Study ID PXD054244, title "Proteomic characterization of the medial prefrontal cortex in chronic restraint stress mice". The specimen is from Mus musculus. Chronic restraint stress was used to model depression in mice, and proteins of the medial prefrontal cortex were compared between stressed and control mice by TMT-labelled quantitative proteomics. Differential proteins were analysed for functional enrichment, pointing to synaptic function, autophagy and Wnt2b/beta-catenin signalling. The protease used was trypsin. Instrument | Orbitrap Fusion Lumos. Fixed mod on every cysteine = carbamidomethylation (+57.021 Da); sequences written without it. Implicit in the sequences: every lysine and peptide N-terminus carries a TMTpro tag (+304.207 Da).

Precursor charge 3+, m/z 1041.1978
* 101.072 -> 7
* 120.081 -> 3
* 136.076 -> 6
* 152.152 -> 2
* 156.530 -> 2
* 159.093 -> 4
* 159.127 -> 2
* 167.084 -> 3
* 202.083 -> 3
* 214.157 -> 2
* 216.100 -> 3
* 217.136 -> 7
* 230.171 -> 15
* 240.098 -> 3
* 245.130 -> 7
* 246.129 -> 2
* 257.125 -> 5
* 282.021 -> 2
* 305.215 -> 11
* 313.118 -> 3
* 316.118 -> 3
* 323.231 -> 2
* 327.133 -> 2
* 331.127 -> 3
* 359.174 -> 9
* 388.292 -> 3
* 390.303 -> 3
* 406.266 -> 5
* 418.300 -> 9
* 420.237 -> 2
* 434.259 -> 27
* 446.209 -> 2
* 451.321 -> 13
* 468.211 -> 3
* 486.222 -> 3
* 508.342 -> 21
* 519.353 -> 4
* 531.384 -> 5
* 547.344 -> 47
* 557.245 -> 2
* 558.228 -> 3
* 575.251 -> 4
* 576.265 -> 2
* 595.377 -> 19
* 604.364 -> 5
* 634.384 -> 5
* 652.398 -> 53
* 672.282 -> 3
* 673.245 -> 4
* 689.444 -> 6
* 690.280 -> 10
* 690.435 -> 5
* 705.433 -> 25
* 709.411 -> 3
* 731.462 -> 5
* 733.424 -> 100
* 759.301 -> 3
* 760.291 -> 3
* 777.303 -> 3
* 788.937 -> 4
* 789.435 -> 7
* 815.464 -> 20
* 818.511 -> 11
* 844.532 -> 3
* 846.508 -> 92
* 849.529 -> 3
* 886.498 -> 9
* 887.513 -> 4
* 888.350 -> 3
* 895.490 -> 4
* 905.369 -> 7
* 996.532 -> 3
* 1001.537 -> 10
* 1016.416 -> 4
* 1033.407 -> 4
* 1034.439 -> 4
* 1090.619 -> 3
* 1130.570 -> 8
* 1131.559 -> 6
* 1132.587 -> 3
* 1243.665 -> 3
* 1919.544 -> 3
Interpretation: ELWIPFNSEDSQQLEDAYGSGK 99%
Mods: only the fixed ones
Error: +5.7 ppm
Bonds covered: 13 of 21
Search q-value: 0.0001
Neutral mass: 3120.572 Da
Order taken from the database: P5-Q13
Annotated peaks:
  101.072 Q immonium
  120.081 F immonium
  136.076 Y immonium
  159.093 W immonium
  202.083 int. NS
  216.100 int. SQ
  217.136 int. PF-CO
  245.130 int. PF
  257.125 int. QQ
  305.215 cleaved tag
  313.118 int. NSE-H2O
  316.118 int. EDA
  331.127 int. NSE
  359.174 int. PFN
  406.266 a1
  434.259 b1
  446.209 int. PFNS
  451.321 y1
  486.222 int. QLED
  508.342 y2
  519.353 a2
  547.344 b2
  575.251 int. PFNSE
  595.377 y3
  634.384 y4-H2O
  652.398 y4
  690.280 int. PFNSED
  705.433 a3
  733.424 b3
  815.464 y5
  818.511 a4
  846.508 b4
  886.498 y6
  1001.537 y7
  1130.570 y8
  1243.665 y9